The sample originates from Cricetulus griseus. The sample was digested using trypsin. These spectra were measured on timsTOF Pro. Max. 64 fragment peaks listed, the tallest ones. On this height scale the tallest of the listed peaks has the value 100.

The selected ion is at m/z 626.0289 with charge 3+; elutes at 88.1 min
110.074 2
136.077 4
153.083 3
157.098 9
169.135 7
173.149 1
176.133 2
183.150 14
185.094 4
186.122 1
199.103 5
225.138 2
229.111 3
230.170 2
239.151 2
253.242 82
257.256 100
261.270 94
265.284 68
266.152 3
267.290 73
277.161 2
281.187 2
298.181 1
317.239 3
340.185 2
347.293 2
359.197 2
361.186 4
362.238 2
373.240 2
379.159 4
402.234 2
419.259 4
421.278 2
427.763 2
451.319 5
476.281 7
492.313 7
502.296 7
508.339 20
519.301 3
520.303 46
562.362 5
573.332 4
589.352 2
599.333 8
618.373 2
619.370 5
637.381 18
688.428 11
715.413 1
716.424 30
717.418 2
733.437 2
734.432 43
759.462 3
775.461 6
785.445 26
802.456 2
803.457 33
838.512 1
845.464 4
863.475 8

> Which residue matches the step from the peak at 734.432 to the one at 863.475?
Gap: 129.043 | Match: glutamate (E) | Residue mass: 129.043

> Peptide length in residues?
13 residues.

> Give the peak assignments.
451.32 -> y1 +K[+304.2071], 508.34 -> y2 +G, 637.38 -> y3 +E, 734.43 -> y4 +P, 863.48 -> y5 +E, 362.24 -> b1 +[+304.2071]-G, 419.26 -> b2 +G, 520.30 -> b3 +T, 716.42 -> b5 +PV, 803.46 -> b6 +S, 619.37 -> y3-H2O, 845.46 -> y5-H2O, 502.30 -> b3-H2O, 785.45 -> b6-H2O, 492.31 -> a3, 688.43 -> a5, 775.46 -> a6, 340.19 -> int PIE

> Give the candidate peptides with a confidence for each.
[+304.2071]-GGTPVSPIEPEGK[+304.2071]
Confidence: 0.99

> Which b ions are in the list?
b1, b2, b3, b5 and b6.

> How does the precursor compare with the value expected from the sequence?
From the calculated m/z, 626.0272, an error of +2.7 ppm follows.